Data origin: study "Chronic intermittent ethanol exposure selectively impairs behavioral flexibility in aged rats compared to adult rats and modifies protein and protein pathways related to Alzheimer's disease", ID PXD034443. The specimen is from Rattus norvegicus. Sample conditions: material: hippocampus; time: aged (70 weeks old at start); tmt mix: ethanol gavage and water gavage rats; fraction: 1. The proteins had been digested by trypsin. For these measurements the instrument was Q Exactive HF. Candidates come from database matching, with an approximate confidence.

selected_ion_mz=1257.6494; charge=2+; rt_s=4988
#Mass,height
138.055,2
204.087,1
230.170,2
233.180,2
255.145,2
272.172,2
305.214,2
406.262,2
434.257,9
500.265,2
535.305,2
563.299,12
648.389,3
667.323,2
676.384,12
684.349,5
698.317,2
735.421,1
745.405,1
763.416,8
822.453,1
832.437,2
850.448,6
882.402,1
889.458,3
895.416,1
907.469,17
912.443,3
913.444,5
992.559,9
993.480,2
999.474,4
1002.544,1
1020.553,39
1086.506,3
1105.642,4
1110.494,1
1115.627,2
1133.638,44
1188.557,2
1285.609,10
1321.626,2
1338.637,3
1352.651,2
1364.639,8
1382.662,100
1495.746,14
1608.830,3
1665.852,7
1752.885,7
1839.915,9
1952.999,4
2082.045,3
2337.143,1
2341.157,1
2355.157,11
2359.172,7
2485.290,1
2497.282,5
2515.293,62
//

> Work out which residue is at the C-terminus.
R (arginine).

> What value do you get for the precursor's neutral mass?
Take the m/z, subtract 1.00728, multiply what remains by 2, and you get 2513.284 Da.

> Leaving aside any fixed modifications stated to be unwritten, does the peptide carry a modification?
Yes, a TMTpro tag on the N-terminus.

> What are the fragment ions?
272.172 y2, 500.265 y4, 684.349 y6, 912.443 y8, 999.474 y9, 1086.506 y10, 434.257 b1, 563.299 b2, 676.384 b3, 763.416 b4, 850.448 b5, 907.469 b6, 1020.553 b7, 1133.638 b8, 255.145 y2-NH3, 667.323 y6-NH3, 895.416 y8-NH3, 1364.639 y13-NH3, 745.405 b4-H2O, 832.437 b5-H2O, 889.458 b6-H2O, 1002.544 b7-H2O, 1115.627 b8-H2O, 406.262 a1, 535.305 a2, 648.389 a3, 735.421 a4, 822.453 a5, 992.559 a7, 1105.642 a8, 305.214 intact tag

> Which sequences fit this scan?
[TMTpro]-EELSSGLLPPTSSPMPSPMPR, confident

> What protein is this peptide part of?
Microtubule-associated protein (Map4, A0A8I5ZRQ1), residues 328 to 348.

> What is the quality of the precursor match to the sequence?
The deviation from the calculated m/z of 1257.6488 is +0.5 ppm.

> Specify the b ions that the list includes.
b1, b2, b3, b4, b5, b6, b7 and b8.

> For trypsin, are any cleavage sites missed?
Missed cleavages: none.